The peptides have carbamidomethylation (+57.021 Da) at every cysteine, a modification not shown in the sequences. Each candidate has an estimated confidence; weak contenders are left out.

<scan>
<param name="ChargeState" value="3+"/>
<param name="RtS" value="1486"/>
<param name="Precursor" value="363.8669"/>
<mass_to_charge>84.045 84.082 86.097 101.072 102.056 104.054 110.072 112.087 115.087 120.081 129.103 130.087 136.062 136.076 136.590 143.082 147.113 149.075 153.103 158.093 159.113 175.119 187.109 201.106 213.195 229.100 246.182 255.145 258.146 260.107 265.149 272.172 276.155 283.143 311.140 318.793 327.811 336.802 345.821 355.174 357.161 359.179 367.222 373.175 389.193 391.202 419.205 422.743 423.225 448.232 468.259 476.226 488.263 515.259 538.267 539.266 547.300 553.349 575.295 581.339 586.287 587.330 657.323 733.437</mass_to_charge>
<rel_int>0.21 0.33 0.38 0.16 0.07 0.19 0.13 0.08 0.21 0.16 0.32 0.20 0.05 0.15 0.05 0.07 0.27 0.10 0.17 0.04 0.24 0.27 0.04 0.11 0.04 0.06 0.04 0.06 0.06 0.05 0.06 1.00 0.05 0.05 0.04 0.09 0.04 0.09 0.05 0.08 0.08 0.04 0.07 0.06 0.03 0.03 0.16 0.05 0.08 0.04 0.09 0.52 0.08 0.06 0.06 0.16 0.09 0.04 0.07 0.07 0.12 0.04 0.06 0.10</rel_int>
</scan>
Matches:
#1 PMQPGPHVVK, probability 98%
PTMs: none
Chemical formula: C49H80N14O12S
Calculated monoisotopic mass: 1088.5801 Da
Error: -1.1 ppm
Bond coverage: 5 of 9
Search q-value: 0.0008
From protein: Filamin-B (FLNB, O75369)
Taxon: Homo sapiens
Order not shown by the fragments: P1-M2, P4-H7
Peaks accounted for: 84.045: Imm-Q-NH3 | 84.082: Imm-K-NH3 | 101.072: Imm-Q | 104.054: Imm-M | 110.072: Imm-H | 129.103: y1-H2O | 130.087: y1-NH3 | 147.113: y1 | 201.106: a2 | 229.100: b2 | 246.182: y2 | 357.161: b3 | 367.222: y7^2+ | 373.175: b7^2+ | 422.743: y8-NH3^2+ | 488.263: y9-NH3^2+ | 733.437: y7

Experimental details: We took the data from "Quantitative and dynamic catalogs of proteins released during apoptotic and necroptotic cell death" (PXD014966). The sample was sourced from Homo sapiens. Conditions of this sample: time: 3 h; method: label-free. Proteins were subjected to digestion with trypsin. How were the ions fragmented? By HCD.